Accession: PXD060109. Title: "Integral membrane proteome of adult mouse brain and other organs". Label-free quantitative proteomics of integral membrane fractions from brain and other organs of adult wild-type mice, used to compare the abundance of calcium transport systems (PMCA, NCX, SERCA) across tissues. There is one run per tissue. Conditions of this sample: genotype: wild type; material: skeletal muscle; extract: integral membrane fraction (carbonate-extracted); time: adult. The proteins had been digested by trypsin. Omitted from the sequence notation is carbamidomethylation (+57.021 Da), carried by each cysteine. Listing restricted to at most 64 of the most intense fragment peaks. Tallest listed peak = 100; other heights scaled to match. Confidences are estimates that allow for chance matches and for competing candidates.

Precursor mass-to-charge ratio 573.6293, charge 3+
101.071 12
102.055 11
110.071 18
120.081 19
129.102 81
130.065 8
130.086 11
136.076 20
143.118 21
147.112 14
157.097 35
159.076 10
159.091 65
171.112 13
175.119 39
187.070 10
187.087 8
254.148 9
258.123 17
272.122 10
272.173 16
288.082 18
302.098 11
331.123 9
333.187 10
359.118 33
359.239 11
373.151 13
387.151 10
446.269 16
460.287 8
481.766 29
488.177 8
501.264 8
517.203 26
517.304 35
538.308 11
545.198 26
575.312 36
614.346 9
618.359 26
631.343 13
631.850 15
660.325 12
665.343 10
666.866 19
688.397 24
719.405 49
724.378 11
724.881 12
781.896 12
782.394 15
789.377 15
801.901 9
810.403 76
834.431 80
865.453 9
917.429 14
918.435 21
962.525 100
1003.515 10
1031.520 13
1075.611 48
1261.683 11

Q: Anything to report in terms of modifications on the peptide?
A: None to report.

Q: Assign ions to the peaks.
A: y(1) (175.119), y(3) (359.239), y(4) (460.287), y(5) (517.304), y(6) (618.359), y(7) (719.405), y(8) (834.431), y(9) (962.525), y(9)²⁺ (481.766), y(10) (1075.611), y(10)²⁺ (538.308), y(11) (1261.683), y(11)²⁺ (631.343), y(12)²⁺ (666.866), y(13)²⁺ (724.378), y(14)²⁺ (781.896), y(15)²⁺ (810.403), b(2) (157.097), b(3) (272.122), b(4) (387.151), a(2) (129.102), int(TG) (159.076), int(DA) (187.070), int(AW) (258.123), int(GDD) (288.082), int(DDA) (302.098), int(GDDA) (359.118), int(DAW) (373.151), int(DDAW) (488.177), immonium W (159.091), y(11)²⁺ M+1 (631.850), y(13)²⁺ M+1 (724.881), y(14)²⁺ M+1 (782.394)

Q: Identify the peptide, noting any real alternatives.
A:
1. VGDDAWIKDTTGTALR 0.99

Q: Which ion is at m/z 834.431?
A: You are looking at y(8) at m/z 834.431, which corresponds to the last 8 residues (DTTGTALR), charge 1+.

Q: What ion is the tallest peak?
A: It is y(9) at m/z 962.525: the last 9 residues (KDTTGTALR), charge 1+.

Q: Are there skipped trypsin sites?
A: Number missed: 1, directly after K8.

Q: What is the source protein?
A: Titin (Ttn, A2ASS6), residues 22503 to 22518.